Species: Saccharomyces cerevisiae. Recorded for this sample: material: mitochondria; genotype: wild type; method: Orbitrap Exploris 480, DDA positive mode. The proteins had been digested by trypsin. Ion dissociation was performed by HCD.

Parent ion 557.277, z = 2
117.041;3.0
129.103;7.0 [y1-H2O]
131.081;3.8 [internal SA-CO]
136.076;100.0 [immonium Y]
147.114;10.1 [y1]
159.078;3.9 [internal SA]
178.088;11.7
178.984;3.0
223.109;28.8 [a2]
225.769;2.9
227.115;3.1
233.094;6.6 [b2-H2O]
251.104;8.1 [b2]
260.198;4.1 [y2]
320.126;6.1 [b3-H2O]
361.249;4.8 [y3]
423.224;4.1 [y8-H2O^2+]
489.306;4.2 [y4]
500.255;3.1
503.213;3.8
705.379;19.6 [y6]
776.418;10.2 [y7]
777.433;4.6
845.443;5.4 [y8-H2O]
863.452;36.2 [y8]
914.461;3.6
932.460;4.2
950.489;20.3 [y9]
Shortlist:
- YSSASEQTLK, probability 99%
Modifications: none
Calculated monoisotopic mass: 1112.5350 Da
Bonds covered: 8 of 9
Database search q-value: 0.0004
Source protein: Citrate synthase, mitochondrial (CIT1, P00890)
Residues: 37-46
Cleavage: one end was not made by the enzyme
Order not shown by the fragments: S5-E6